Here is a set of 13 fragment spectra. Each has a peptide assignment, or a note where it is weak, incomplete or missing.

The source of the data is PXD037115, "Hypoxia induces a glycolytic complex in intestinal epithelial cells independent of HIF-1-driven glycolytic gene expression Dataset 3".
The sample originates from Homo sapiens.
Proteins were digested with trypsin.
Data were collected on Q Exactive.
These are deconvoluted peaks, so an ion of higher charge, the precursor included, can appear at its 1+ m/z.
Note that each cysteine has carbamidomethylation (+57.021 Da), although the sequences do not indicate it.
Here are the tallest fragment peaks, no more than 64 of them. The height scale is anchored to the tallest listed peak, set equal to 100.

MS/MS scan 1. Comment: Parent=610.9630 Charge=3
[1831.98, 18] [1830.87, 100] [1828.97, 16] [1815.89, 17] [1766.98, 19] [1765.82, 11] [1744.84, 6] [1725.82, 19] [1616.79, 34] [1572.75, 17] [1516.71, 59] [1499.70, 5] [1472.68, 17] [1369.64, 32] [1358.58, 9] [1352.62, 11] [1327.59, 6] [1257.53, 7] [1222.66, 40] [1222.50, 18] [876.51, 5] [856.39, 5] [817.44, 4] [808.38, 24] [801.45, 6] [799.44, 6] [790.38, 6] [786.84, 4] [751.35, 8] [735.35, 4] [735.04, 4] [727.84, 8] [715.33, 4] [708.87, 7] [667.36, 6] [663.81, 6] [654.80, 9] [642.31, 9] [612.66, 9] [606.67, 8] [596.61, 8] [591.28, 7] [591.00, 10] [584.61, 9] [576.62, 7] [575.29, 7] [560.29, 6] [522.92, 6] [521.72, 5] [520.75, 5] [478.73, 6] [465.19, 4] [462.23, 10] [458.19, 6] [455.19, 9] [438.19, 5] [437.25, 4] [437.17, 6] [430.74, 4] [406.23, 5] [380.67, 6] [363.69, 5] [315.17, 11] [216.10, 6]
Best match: no reliable match

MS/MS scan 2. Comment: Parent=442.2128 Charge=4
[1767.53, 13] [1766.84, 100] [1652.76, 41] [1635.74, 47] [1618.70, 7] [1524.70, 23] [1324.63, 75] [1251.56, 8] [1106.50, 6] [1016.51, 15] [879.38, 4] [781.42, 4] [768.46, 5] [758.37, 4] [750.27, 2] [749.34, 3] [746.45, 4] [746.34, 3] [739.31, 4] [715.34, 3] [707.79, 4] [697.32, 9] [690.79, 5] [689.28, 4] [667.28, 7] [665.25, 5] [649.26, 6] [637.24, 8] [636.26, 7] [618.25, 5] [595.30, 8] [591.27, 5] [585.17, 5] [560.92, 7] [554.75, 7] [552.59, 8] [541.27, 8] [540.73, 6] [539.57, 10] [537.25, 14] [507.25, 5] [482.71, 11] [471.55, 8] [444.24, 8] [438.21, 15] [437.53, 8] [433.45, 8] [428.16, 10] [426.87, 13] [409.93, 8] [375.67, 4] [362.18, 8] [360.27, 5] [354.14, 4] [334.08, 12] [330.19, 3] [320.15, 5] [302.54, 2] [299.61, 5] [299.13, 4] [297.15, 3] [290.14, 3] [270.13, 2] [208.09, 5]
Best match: unidentified

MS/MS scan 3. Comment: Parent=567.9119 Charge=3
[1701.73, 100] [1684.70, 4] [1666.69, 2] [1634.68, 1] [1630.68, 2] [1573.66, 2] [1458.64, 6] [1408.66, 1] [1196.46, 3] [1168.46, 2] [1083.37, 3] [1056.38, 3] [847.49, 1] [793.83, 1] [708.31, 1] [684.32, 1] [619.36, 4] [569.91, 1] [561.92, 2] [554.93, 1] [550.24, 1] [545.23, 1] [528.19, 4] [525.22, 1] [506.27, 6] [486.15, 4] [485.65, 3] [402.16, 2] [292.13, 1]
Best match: AGDMENAENILTVMR, carrying a calcium ion in place of two protons (+37.947 Da) at an undetermined site, 40%
Peak assignments:
[1701.73, 100] [precursor] [1684.70, 4] [?] [1666.69, 2] [?] [1634.68, 1] [?] [1630.68, 2] [y14] [1573.66, 2] [y13] [1458.64, 6] [y12] [1408.66, 1] [?] [1196.46, 3] [b11] [1168.46, 2] [a11] [1083.37, 3] [b10] [1056.38, 3] [?] [847.49, 1] [?] [793.83, 1] [?] [708.31, 1] [?] [684.32, 1] [?] [619.36, 4] [y5] [569.91, 1] [?] [561.92, 2] [?] [554.93, 1] [?] [550.24, 1] [?] [545.23, 1] [?] [528.19, 4] [?] [525.22, 1] [?] [506.27, 6] [y4] [486.15, 4] [?] [485.65, 3] [?] [402.16, 2] [?] [292.13, 1] [?]

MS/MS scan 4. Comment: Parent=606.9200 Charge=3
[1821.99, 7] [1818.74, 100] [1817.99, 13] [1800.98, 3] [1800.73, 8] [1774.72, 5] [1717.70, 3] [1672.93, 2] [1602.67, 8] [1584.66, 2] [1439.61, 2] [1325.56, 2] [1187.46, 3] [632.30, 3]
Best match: TDYNASVSVPDSSGPER plus a calcium ion in place of two protons (+37.947 Da), site not determined, 40%
Peak assignments:
[1821.99, 7] [?] [1818.74, 100] [precursor] [1817.99, 13] [?] [1800.98, 3] [?] [1800.73, 8] [?] [1774.72, 5] [?] [1717.70, 3] [y16] [1672.93, 2] [?] [1602.67, 8] [y15] [1584.66, 2] [y15-H2O] [1439.61, 2] [y14] [1325.56, 2] [y13] [1187.46, 3] [b11] [632.30, 3] [y6]

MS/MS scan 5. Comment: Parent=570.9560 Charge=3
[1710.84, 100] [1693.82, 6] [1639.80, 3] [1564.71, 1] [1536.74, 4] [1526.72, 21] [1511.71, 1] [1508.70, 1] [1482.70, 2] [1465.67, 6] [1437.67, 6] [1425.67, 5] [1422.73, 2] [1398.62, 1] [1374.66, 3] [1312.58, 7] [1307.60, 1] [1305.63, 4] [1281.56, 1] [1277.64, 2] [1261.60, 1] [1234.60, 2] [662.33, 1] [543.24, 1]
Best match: AITIAGVPQSVTECVK and a potassium ion in place of a proton (+37.956 Da), position not fixed by the fragments, 90%
Peak assignments:
[1710.84, 100] [precursor] [1693.82, 6] [?] [1639.80, 3] [y15] [1564.71, 1] [b15] [1536.74, 4] [a15] [1526.72, 21] [y14] [1511.71, 1] [?] [1508.70, 1] [y14-H2O] [1482.70, 2] [?] [1465.67, 6] [b14] [1437.67, 6] [a14] [1425.67, 5] [y13] [1422.73, 2] [?] [1398.62, 1] [?] [1374.66, 3] [?] [1312.58, 7] [y12] [1307.60, 1] [?] [1305.63, 4] [b13] [1281.56, 1] [?] [1277.64, 2] [a13] [1261.60, 1] [?] [1234.60, 2] [?] [662.33, 1] [?] [543.24, 1] [y9^2]

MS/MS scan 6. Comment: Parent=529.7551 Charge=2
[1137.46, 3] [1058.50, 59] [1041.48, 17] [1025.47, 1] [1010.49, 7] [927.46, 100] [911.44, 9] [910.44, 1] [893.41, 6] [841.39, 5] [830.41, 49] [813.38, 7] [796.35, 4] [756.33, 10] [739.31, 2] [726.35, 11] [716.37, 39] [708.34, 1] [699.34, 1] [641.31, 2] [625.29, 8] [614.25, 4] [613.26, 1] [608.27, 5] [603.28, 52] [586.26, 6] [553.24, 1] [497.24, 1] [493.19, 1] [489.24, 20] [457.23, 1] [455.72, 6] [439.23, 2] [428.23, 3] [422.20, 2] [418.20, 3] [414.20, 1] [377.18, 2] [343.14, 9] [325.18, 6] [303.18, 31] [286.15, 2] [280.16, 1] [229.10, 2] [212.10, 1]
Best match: unassigned

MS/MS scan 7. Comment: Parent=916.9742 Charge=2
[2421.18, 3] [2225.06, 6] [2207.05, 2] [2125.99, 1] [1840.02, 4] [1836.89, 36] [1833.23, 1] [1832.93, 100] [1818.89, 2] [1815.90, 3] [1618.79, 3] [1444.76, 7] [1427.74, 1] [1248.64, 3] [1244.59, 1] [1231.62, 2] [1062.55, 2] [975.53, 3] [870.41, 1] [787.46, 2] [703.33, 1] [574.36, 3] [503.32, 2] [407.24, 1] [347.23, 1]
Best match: DSSVPVWSGMNVAGVSLK, 90%
Molecular formula: C80H129N21O26S
Residues whose order the peaks leave open: D1-V4, P5-V6, G9-M10, N11-V12, G14-V15, S16-K18
Peak assignments:
[2421.18, 3] [?] [2225.06, 6] [?] [2207.05, 2] [?] [2125.99, 1] [?] [1840.02, 4] [?] [1836.89, 36] [?] [1833.23, 1] [?] [1832.93, 100] [precursor] [1818.89, 2] [?] [1815.90, 3] [?] [1618.79, 3] [?] [1444.76, 7] [y14] [1427.74, 1] [y14-NH3] [1248.64, 3] [y12] [1244.59, 1] [?] [1231.62, 2] [y12-NH3] [1062.55, 2] [y11] [975.53, 3] [y10] [870.41, 1] [?] [787.46, 2] [y8] [703.33, 1] [?] [574.36, 3] [y6] [503.32, 2] [y5] [407.24, 1] [?] [347.23, 1] [y3]

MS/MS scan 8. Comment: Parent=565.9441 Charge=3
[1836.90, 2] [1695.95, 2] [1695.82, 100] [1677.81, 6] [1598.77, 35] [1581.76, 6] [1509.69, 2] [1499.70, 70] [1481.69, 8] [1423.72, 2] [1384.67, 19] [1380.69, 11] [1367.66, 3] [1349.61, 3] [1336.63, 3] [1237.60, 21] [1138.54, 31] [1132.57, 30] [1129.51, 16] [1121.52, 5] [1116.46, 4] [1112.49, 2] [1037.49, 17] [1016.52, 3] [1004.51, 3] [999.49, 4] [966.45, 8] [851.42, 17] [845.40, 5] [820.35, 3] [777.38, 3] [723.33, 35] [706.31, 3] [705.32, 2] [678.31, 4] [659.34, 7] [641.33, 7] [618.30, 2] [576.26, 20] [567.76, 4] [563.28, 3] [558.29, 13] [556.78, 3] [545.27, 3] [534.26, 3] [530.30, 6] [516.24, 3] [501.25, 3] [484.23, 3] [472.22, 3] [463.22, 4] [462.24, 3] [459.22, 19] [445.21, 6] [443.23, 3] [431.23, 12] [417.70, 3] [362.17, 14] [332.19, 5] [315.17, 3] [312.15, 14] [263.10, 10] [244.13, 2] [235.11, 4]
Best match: PVDFVTADKFDENAK, 99%
Molecular formula: C76H114N18O26
Residues whose order the peaks leave open: N13-K15
Peak assignments:
[1836.90, 2] [?] [1695.95, 2] [?] [1695.82, 100] [precursor] [1677.81, 6] [?] [1598.77, 35] [y14] [1581.76, 6] [?] [1509.69, 2] [?] [1499.70, 70] [y13] [1481.69, 8] [y13-H2O] [1423.72, 2] [?] [1384.67, 19] [y12] [1380.69, 11] [?] [1367.66, 3] [?] [1349.61, 3] [?] [1336.63, 3] [?] [1237.60, 21] [y11] [1138.54, 31] [y10] [1132.57, 30] [?] [1129.51, 16] [?] [1121.52, 5] [y10-NH3] [1116.46, 4] [?] [1112.49, 2] [?] [1037.49, 17] [y9] [1016.52, 3] [?] [1004.51, 3] [?] [999.49, 4] [?] [966.45, 8] [y8] [851.42, 17] [y7] [845.40, 5] [b8] [820.35, 3] [?] [777.38, 3] [?] [723.33, 35] [y6] [706.31, 3] [y6-NH3] [705.32, 2] [y6-H2O] [678.31, 4] [?] [659.34, 7] [b6] [641.33, 7] [b6-H2O] [618.30, 2] [b11^2] [576.26, 20] [y5] [567.76, 4] [?] [563.28, 3] [?] [558.29, 13] [b5] [556.78, 3] [?] [545.27, 3] [?] [534.26, 3] [?] [530.30, 6] [a5] [516.24, 3] [?] [501.25, 3] [?] [484.23, 3] [?] [472.22, 3] [?] [463.22, 4] [int(DFVT)] [462.24, 3] [int(ADKF)] [459.22, 19] [b4] [445.21, 6] [?] [443.23, 3] [y4-H2O] [431.23, 12] [a4] [417.70, 3] [y7-NH3^2] [362.17, 14] [y6^2] [332.19, 5] [y3] [315.17, 3] [y3-NH3] [312.15, 14] [b3] [263.10, 10] [int(DF)] [244.13, 2] [int(DK)] [235.11, 4] [int(DF-CO)]

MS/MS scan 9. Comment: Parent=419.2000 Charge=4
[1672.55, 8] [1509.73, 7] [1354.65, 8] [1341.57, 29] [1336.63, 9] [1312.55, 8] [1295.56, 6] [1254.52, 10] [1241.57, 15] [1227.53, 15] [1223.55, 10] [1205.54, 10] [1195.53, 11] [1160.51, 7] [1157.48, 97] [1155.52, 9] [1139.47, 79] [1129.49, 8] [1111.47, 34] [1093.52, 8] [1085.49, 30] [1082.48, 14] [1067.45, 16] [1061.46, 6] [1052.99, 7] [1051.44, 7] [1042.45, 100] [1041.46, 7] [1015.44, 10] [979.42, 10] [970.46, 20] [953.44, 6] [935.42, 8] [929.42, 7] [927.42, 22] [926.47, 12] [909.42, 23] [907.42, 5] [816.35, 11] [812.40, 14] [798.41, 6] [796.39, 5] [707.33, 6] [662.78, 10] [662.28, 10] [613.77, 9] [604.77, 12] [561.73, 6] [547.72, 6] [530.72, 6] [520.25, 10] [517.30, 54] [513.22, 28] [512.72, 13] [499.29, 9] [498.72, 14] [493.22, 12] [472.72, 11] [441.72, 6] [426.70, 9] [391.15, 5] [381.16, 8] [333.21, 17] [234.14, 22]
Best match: unidentified

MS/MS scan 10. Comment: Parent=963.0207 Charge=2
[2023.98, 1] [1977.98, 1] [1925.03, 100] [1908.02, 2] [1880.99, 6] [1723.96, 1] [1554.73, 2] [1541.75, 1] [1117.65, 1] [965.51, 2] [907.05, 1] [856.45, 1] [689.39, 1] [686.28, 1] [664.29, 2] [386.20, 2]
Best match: SNLAYDIVQLPTGLTGIK with a sodium ion in place of a proton (+21.982 Da); the site is not settled, 40%
Peak assignments:
[2023.98, 1] [?] [1977.98, 1] [?] [1925.03, 100] [precursor] [1908.02, 2] [?] [1880.99, 6] [?] [1723.96, 1] [y16] [1554.73, 2] [?] [1541.75, 1] [?] [1117.65, 1] [?] [965.51, 2] [?] [907.05, 1] [?] [856.45, 1] [?] [689.39, 1] [?] [686.28, 1] [b6] [664.29, 2] [?] [386.20, 2] [b4]

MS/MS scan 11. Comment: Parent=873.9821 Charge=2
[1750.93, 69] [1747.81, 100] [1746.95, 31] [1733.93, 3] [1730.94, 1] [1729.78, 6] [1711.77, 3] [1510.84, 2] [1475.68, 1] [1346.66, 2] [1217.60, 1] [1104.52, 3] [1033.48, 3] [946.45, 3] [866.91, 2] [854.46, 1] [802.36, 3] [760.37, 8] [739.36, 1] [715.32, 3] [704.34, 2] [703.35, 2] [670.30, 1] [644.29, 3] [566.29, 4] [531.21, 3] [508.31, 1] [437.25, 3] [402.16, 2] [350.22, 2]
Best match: HVLKQDGQFSVLFTK, 60%
Peak assignments:
[1750.93, 69] [?] [1747.81, 100] [?] [1746.95, 31] [precursor] [1733.93, 3] [?] [1730.94, 1] [?] [1729.78, 6] [?] [1711.77, 3] [?] [1510.84, 2] [y13] [1475.68, 1] [?] [1346.66, 2] [?] [1217.60, 1] [?] [1104.52, 3] [?] [1033.48, 3] [?] [946.45, 3] [?] [866.91, 2] [?] [854.46, 1] [?] [802.36, 3] [?] [760.37, 8] [?] [739.36, 1] [?] [715.32, 3] [?] [704.34, 2] [?] [703.35, 2] [?] [670.30, 1] [?] [644.29, 3] [?] [566.29, 4] [?] [531.21, 3] [?] [508.31, 1] [y4] [437.25, 3] [?] [402.16, 2] [?] [350.22, 2] [b3]

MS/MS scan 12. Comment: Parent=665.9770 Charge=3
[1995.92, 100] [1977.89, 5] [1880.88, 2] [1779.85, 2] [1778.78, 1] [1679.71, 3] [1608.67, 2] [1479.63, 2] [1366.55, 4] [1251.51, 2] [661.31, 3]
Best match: DTLVQGLNEAGDDLEAVAK and a calcium ion in place of two protons (+37.947 Da), position not fixed by the fragments, 40%
Peak assignments:
[1995.92, 100] [precursor] [1977.89, 5] [?] [1880.88, 2] [y18] [1779.85, 2] [y17] [1778.78, 1] [b17] [1679.71, 3] [b16] [1608.67, 2] [b15] [1479.63, 2] [b14] [1366.55, 4] [b13] [1251.51, 2] [b12] [661.31, 3] [?]

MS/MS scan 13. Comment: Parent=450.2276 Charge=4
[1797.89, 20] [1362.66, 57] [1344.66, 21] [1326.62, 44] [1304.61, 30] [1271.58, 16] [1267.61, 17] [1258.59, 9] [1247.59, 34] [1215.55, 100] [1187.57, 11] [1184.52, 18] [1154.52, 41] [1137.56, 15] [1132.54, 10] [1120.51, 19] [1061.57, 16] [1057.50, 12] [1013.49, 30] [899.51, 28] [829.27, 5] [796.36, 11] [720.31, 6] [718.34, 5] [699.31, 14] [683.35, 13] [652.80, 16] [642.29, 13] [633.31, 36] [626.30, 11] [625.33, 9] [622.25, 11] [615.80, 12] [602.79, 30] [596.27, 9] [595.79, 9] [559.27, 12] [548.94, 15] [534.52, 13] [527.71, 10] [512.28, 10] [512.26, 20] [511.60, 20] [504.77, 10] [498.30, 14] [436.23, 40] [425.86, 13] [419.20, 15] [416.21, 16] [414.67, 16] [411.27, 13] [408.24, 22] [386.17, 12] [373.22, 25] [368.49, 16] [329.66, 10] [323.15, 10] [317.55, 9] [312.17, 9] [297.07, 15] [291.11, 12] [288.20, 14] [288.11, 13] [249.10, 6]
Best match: HQGLPQEVLNENLLR, carrying a calcium ion in place of two protons (+37.947 Da) at an undetermined site, 90%
Peak assignments:
[1797.89, 20] [precursor] [1362.66, 57] [y11] [1344.66, 21] [y11-H2O] [1326.62, 44] [?] [1304.61, 30] [?] [1271.58, 16] [?] [1267.61, 17] [?] [1258.59, 9] [?] [1247.59, 34] [y10-H2O] [1215.55, 100] [?] [1187.57, 11] [?] [1184.52, 18] [?] [1154.52, 41] [?] [1137.56, 15] [y9] [1132.54, 10] [?] [1120.51, 19] [?] [1061.57, 16] [?] [1057.50, 12] [?] [1013.49, 30] [?] [899.51, 28] [?] [829.27, 5] [?] [796.36, 11] [y6] [720.31, 6] [?] [718.34, 5] [?] [699.31, 14] [b12^2] [683.35, 13] [?] [652.80, 16] [?] [642.29, 13] [b11^2] [633.31, 36] [y10^2] [626.30, 11] [?] [625.33, 9] [?] [622.25, 11] [?] [615.80, 12] [?] [602.79, 30] [?] [596.27, 9] [?] [595.79, 9] [?] [559.27, 12] [?] [548.94, 15] [?] [534.52, 13] [?] [527.71, 10] [?] [512.28, 10] [?] [512.26, 20] [?] [511.60, 20] [?] [504.77, 10] [y8^2] [498.30, 14] [y4-NH3] [436.23, 40] [b4] [425.86, 13] [?] [419.20, 15] [?] [416.21, 16] [?] [414.67, 16] [?] [411.27, 13] [?] [408.24, 22] [a4] [386.17, 12] [?] [373.22, 25] [?] [368.49, 16] [?] [329.66, 10] [?] [323.15, 10] [b3] [317.55, 9] [?] [312.17, 9] [?] [297.07, 15] [?] [291.11, 12] [?] [288.20, 14] [y2] [288.11, 13] [?] [249.10, 6] [b2-NH3]